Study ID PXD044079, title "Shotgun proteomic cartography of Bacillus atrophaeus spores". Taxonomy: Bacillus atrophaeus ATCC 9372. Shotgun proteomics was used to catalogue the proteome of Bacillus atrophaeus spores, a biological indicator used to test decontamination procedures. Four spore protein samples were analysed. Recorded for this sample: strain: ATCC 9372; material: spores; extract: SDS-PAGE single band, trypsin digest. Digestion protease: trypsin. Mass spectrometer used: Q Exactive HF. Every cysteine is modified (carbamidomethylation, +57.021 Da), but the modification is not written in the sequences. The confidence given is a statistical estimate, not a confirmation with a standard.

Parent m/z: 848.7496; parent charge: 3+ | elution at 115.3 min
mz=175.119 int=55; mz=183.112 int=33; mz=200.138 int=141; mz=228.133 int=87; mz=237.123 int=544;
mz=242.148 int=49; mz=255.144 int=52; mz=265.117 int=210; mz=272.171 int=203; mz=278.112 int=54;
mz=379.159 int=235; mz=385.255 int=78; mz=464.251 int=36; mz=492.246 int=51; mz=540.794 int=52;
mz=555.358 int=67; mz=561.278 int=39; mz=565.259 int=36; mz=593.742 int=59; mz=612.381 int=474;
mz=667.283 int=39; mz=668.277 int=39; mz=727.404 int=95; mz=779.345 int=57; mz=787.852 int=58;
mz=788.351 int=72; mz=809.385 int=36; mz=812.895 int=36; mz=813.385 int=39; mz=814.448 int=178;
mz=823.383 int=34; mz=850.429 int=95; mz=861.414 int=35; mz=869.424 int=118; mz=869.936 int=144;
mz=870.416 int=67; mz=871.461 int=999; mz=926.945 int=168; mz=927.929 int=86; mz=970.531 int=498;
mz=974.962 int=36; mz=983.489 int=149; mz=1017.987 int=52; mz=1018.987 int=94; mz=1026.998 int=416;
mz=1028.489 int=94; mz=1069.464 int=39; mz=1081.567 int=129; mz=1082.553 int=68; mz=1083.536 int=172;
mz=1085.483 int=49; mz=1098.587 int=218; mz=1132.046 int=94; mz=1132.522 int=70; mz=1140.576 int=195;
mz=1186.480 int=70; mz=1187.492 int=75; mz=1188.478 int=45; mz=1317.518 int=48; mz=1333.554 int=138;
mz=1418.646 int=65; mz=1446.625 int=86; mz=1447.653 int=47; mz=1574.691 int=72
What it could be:
  TYNLSLDNGGEFLQVGSDGGLLPR, carrying a sodium ion in place of a proton (+21.982 Da) at an undetermined site: highly likely
From protein: Spore copper-dependent laccase (Outer coat) (BATR1942_00660, A0ABN3Z8T9); Measured neutral mass: 2543.227 Da
Fragment ions: y9 (871.461), a2 (237.123), y10 (970.531), y6 (612.381), y20²⁺ (1026.998), b3 (379.159), y11 (1098.587), b2 (265.117), y2 (272.171), y22²⁺ (1140.576), y8 (814.448), y21²⁺ (1083.536), y18²⁺ (926.945), y19²⁺ (983.489), int(NL-CO) (200.138), b12 (1333.554), y11-NH3 (1081.567), y17²⁺ (869.424), y7 (727.404), y22-NH3²⁺ (1132.046), int(NL) (228.133), b13 (1446.625), y3 (385.255), b11 isotope (1187.492), b14 (1574.691), b11 (1186.480), y5 (555.358), a13 (1418.646), y1 (175.119), int(YN) (278.112), y11-H2O²⁺ (540.794), y20-H2O²⁺ (1017.987), y2-NH3 (255.144), b4 (492.246), int(LQ) (242.148), b5-H2O (561.278), y19-NH3²⁺ (974.962), a4 (464.251)